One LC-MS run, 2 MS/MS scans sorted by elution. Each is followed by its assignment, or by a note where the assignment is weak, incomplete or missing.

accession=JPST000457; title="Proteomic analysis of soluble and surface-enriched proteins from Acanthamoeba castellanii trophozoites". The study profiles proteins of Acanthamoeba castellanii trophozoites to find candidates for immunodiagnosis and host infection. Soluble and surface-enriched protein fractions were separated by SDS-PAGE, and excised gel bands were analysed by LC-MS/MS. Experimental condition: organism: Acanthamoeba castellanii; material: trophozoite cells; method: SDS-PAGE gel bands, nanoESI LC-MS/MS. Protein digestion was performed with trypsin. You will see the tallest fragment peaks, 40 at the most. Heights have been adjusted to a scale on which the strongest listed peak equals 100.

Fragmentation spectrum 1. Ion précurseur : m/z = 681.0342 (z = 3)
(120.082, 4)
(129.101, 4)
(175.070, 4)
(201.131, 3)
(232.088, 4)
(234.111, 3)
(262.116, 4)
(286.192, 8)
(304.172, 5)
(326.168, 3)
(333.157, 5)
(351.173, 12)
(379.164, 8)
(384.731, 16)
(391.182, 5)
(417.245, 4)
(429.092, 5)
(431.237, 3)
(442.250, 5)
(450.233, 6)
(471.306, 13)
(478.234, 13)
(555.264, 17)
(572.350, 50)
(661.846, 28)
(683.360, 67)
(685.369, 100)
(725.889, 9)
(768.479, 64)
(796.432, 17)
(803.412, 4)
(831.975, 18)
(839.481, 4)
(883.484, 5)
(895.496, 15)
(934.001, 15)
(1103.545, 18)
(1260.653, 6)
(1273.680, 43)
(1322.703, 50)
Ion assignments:
* 286.192 = y2+
* 471.306 = y4+
* 572.350 = y5+
* 768.479 = y7+
* 883.484 = y8+
* 442.250 = y8++
* 1322.703 = y12+
* 661.846 = y12++
* 831.975 = y15++
* 175.070 = b2+
* 232.088 = b3+
* 379.164 = b4+
* 478.234 = b5+
* 450.233 = a5+
* 326.168 = internal-PLD
* 120.082 = immonium F
Match: SSGFVIKPLDNDPVTGKPR(me), high, 85%
Modifications: methylation on R19
Molecular formula: C91H149N25O28

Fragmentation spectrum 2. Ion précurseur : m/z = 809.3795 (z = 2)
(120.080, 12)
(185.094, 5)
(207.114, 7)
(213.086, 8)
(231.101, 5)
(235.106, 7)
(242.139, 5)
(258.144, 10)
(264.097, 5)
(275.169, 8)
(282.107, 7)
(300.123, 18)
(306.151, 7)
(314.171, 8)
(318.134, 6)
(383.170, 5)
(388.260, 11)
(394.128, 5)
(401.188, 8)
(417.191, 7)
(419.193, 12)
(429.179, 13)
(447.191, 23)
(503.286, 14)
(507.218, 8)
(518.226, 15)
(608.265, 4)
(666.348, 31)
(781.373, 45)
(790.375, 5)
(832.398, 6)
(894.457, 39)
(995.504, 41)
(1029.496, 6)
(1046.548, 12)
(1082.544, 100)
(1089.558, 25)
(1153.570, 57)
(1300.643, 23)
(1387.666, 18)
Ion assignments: no assignments
Match: not identified